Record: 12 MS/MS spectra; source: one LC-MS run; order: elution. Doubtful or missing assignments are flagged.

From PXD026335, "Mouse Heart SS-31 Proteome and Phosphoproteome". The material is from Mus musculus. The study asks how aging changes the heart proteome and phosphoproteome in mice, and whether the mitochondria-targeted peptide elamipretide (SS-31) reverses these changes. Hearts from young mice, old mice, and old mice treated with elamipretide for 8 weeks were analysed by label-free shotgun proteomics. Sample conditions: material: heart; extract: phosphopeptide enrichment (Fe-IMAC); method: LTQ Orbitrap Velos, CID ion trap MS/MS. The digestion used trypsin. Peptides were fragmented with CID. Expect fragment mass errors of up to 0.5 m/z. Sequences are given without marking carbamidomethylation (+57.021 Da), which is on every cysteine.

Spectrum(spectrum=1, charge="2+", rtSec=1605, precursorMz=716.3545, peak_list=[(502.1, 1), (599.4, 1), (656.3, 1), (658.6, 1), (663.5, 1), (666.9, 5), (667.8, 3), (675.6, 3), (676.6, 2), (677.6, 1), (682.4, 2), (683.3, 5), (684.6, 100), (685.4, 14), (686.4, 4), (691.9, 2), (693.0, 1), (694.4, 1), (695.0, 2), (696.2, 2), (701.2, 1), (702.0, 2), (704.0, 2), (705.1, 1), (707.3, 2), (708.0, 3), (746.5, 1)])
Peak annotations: nothing assigned
Candidates: {"[+27.9949]-RASTIEM[+15.9949]PQQAR": "35%"}

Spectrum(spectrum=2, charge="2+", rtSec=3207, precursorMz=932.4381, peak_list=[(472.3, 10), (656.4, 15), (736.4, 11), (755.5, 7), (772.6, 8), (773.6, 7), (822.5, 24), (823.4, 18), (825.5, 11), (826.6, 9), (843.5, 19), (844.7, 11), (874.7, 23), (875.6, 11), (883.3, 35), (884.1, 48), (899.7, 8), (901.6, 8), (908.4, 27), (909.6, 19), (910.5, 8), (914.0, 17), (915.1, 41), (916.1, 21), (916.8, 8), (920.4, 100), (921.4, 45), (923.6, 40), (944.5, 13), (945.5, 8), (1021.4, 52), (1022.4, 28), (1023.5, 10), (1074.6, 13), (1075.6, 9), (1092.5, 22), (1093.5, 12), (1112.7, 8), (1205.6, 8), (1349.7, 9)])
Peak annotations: y4 = 472.3, y6 = 656.4, y7 = 823.4, y8 = 920.4, y9 = 1021.4, y10 = 1092.5, y11 = 1205.6, y13 = 1349.7, b8 = 772.6, b9 = 843.5, b10 = 944.5, y8-H3PO4 = 822.5, y10-H2O = 1074.6, b8-NH3 = 755.5, b9-H2O = 825.5, precursor-H3PO4 2+ = 883.3, precursor-H2O 2+ = 923.6, y8 isotope = 921.4, b10 isotope = 945.5, y9 isotope = 1022.4, y10-H2O isotope = 1075.6, y10 isotope = 1093.5
Candidates: {"ALDTNGSLATPS[+79.9663]PSPEAR": "65%", "ALDTNGSLATPSPS[+79.9663]PEAR": "25%"}

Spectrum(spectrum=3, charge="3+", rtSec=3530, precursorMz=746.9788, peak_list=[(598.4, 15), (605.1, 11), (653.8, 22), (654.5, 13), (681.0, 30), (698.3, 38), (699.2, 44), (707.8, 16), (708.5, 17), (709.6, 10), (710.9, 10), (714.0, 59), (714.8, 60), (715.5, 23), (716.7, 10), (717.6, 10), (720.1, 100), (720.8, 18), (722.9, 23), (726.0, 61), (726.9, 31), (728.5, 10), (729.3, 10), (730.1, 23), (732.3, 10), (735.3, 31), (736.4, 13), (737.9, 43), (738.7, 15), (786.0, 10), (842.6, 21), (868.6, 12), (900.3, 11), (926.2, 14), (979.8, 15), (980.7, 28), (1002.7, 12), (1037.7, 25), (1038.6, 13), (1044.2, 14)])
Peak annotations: y11 2+ = 729.3, y12 2+ = 786.0, y13 2+ = 842.6, y14 2+ = 900.3, y16 2+ = 1037.7, b9 2+ = 598.4, b11-H2O 2+ or y6-NH3 = 735.3
Candidates: {"[+27.9949]-HDCDLLREQYEEEM[+15.9949]EAK": "40%"}

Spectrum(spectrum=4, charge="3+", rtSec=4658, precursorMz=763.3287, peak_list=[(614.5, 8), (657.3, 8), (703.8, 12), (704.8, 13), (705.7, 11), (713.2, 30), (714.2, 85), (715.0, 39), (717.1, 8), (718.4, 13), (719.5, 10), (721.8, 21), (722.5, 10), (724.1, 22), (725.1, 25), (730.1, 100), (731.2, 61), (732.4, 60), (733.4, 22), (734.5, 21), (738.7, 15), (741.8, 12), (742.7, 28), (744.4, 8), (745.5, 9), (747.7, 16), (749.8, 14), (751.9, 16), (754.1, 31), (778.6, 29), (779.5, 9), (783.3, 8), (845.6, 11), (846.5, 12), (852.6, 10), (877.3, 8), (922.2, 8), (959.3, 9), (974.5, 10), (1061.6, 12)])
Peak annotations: y6 = 732.4, y7 = 845.6, y8 = 974.5, y9 = 1061.6, y18 3+ = 714.2, b6 = 718.4, b11 2+ = 657.3, y6 isotope = 733.4
Candidates: {"M[+15.9949]SREPTLDS[+79.9663]ISELPEEDSR with an M+1 precursor": "20%", "M[+15.9949]S[+79.9663]REPTLDSISELPEEDSR with an M+1 precursor": "10%", "M[+15.9949]SREPT[+79.9663]LDSISELPEEDSR with an M+1 precursor": "5%", "M[+15.9949]SREPTLDSIS[+79.9663]ELPEEDSR with an M+1 precursor": "5%"}

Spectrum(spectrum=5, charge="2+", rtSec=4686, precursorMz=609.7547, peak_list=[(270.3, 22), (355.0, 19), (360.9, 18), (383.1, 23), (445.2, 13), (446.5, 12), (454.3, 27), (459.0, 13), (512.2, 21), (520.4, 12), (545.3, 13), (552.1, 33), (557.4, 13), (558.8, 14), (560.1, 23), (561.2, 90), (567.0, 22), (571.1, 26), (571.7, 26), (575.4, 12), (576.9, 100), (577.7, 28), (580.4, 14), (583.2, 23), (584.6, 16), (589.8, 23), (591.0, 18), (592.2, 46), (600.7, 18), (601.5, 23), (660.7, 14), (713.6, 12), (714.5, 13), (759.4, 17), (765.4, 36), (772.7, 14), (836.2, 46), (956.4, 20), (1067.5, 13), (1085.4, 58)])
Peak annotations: y6 = 765.4, y7 = 836.2, b4 = 383.1, b5 = 454.3, b6 = 583.2, b9 = 956.4, b10 = 1085.4, b10-H2O = 1067.5, precursor-H2O 2+ = 600.7
Candidates: {"[+27.9949]-ALGLAEEDEED": "85%"}

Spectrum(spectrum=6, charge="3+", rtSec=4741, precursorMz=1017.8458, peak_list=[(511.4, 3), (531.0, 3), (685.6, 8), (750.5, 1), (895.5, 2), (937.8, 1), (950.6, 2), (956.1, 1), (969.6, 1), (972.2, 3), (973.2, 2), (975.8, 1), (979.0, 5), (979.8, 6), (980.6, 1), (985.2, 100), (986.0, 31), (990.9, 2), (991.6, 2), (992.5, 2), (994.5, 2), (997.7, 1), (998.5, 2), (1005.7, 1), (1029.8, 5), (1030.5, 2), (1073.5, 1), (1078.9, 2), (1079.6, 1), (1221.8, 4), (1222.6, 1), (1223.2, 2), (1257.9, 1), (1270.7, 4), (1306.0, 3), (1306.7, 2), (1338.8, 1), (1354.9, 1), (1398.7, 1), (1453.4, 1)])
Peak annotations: y5 = 511.4, y9 = 895.5, b11 2+ = 531.0, b14 2+ = 685.6, b20 2+ = 1078.9, y10-H2O = 992.5, y11-H3PO4 = 1079.6, b19-H3PO4 2+ = 972.2, b20-H3PO4 2+ = 1029.8, b24-H3PO4 2+ = 1221.8, b26-H3PO4 2+ = 1306.0, precursor-H3PO4 3+ = 985.2
Candidates: {"RGPARPSLPGAPPDEVYLS[+79.9663]DSPAEPAPVK with an M+1 precursor": "25%", "RGPARPSLPGAPPDEVYLSDS[+79.9663]PAEPAPVK with an M+1 precursor": "15%"}

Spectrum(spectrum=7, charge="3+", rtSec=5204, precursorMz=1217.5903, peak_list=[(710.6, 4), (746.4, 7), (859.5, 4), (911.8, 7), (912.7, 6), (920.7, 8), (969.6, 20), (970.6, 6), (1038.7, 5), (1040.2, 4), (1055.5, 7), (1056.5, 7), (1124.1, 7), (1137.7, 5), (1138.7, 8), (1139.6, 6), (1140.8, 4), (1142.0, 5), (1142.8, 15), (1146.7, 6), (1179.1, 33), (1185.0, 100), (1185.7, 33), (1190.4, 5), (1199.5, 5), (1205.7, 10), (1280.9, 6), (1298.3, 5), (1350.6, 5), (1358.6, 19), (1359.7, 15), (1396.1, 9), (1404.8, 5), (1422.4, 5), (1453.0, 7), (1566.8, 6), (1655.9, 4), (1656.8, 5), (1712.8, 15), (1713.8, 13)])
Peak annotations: y6 = 746.4, y7 = 859.5, y9 = 1055.5, y10 = 1142.8, y12 = 1358.6, y15 = 1655.9, y16 = 1712.8, b9 = 1138.7, b11 = 1350.6, b16 2+ = 969.6, b20 2+ = 1146.7, b21 2+ = 1190.4, b25 2+ = 1396.1, b26 2+ = 1453.0, b6-H3PO4 = 710.6, b16-H3PO4 2+ = 920.7, b20-H2O 2+ = 1137.7, b22-H3PO4 2+ = 1205.7, precursor-H3PO4 3+ = 1185.0, y12 isotope = 1359.7, y15 isotope = 1656.8, y16 isotope = 1713.8
Candidates: {"KRNS[+79.9663]LESQDVLTNQEDGPSISESPVLNIENEK with an M+1 precursor": "40%", "KRNSLES[+79.9663]QDVLTNQEDGPSISESPVLNIENEK with an M+1 precursor": "40%", "KRNSLESQDVLT[+79.9663]NQEDGPSISESPVLNIENEK with an M+1 precursor": "5%"}

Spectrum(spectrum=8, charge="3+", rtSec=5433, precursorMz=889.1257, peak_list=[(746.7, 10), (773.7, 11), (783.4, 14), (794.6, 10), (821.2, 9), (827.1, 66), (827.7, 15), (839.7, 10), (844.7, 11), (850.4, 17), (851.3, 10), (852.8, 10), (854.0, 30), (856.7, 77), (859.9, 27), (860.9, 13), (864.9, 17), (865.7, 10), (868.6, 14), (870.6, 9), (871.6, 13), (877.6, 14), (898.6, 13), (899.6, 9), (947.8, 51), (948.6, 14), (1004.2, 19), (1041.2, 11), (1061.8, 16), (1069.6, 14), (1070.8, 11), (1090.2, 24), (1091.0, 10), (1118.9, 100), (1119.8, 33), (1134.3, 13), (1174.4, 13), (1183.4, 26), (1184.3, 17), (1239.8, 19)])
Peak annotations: y18 2+ = 947.8, y19 2+ = 1004.2, y20 2+ = 1061.8, y21 2+ = 1090.2, y22 2+ = 1118.9, y23 2+ = 1183.4, y24 2+ = 1239.8, y24 3+ = 827.1, b9 = 868.6, y21-H3PO4 2+ = 1041.2, y23-H3PO4 2+ = 1134.3
Candidates: {"SVLEGGDIPLQGLSGLKRPSSS[+79.9663]ASTK with an M+1 precursor": "20%", "SVLEGGDIPLQGLSGLKRPSS[+79.9663]SASTK with an M+1 precursor": "20%", "SVLEGGDIPLQGLSGLKRPSSSAS[+79.9663]TK with an M+1 precursor": "20%", "SVLEGGDIPLQGLSGLKRPS[+79.9663]SSASTK with an M+1 precursor": "15%"}

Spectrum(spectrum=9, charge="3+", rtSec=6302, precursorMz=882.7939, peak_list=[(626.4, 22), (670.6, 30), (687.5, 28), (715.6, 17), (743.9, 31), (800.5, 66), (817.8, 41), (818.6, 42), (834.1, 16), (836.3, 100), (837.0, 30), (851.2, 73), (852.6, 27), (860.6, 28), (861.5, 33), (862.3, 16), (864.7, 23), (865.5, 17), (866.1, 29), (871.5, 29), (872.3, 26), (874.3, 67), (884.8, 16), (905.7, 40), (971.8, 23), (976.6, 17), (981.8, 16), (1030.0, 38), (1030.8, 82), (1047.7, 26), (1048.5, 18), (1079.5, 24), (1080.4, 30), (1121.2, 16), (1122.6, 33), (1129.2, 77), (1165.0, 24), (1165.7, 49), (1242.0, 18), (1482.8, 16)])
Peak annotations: y7 = 687.5, y8 = 818.6, y9 = 905.7, y10 = 976.6, y11 = 1047.7, b12 2+ = 743.9, b13 2+ = 800.5, b14 2+ = 836.3, b15 2+ = 871.5, b18 2+ = 1030.0, b19 2+ = 1079.5, b20 2+ = 1129.2, b21 2+ = 1165.0, b7-H2O = 852.6, b17-H2O 2+ = 971.8, y7-NH3 or b11-H2O 2+ = 670.6, y11 isotope = 1048.5
Candidates: {"[+27.9949]-ITQETIRQETEEIAASMVVVATAK": "30%"}

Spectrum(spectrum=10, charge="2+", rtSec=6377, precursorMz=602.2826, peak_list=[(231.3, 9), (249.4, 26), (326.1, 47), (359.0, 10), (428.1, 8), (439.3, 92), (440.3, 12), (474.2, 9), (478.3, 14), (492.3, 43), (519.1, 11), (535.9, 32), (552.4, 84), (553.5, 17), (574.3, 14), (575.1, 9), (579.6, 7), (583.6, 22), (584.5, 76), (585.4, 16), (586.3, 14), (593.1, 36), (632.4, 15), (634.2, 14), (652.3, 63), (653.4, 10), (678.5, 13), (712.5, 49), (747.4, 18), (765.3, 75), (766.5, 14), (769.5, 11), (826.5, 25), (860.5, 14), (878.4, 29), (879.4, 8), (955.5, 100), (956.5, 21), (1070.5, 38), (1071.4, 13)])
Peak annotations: y5 = 492.3, y6 = 652.3, y7 = 765.3, y8 = 878.4, b3 = 326.1, b4 = 439.3, b5 = 552.4, b6 = 712.5, b7 = 769.5, b8 = 826.5, b9 = 955.5, b10 = 1070.5, y5-H2O = 474.2, y6-H2O = 634.2, y7-H2O = 747.4, precursor-H2O 2+ = 593.1, b4 isotope = 440.3, b5 isotope = 553.5, y6 isotope = 653.4, y7 isotope = 766.5, y8 isotope = 879.4, b9 isotope = 956.5, b10 isotope = 1071.4
Candidates: {"[+27.9949]-ALLLLCGGEDD": "90%"}

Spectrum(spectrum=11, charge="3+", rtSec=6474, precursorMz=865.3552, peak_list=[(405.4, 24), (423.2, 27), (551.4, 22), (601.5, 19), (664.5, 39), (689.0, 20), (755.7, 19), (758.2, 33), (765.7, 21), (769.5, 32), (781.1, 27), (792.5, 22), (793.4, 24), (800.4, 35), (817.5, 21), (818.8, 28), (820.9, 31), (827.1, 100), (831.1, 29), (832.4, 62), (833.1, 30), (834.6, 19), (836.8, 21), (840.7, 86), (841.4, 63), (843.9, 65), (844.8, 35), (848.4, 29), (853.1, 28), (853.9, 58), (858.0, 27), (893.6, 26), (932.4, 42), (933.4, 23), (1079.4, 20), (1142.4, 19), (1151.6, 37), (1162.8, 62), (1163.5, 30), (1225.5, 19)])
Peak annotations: nothing assigned
Candidates: no confident match

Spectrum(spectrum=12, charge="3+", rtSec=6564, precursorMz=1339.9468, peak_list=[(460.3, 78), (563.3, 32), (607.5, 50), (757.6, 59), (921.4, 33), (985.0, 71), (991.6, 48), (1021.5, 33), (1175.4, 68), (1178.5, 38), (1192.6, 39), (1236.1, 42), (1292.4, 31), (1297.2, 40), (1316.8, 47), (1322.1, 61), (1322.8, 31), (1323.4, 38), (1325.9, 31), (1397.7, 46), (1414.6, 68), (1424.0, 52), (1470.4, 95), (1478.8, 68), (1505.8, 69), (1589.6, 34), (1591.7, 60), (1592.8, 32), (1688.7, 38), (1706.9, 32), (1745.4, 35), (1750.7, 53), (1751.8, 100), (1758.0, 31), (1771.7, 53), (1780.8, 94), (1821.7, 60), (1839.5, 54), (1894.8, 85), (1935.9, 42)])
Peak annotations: y4 = 460.3, y5 = 607.5, y13 = 1397.7, y18 2+ = 985.0, y26 2+ = 1414.6, y27 2+ = 1478.8, b7 = 757.6, b9 = 991.6, b16 = 1750.7, b17 = 1821.7, b30 2+ = 1591.7
Candidates: {"[+27.9949]-DCAGVILYAAECATQVALDGIQCLGGNGYINDFPMGR": "40%"}